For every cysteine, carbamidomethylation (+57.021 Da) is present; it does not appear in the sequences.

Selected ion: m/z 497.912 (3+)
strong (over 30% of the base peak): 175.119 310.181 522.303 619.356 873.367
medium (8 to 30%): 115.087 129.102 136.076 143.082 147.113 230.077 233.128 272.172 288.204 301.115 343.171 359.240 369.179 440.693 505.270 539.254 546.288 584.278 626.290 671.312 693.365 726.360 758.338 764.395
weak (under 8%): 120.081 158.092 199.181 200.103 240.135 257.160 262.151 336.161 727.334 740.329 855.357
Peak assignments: y1+ 175.12, y2+ 288.20, y3+ 359.24, y4+ 522.30, y5+ 619.36, y5++ 310.18, b3+ 343.17, b6+ 584.28, b7+ 671.31, b7++ 336.16, b8+ 758.34, b9+ 873.37, y1-NH3+ 158.09, b8-H2O+ 740.33, b9-H2O+ 855.36, Imm-Y 136.08
Match: GERPSGSSDPYALR, 99%
Chemical formula: C62H98N20O23; Monoisotopic mass: 1490.7114 Da; Order not shown by the fragments: G1-R3, P4-G6

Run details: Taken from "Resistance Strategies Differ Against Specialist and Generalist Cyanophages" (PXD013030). Sample conditions: organism: Synechococcus; treatment: cyanophage infection. Proteolysis was carried out with trypsin. Run on Q Exactive, fragmented with HCD.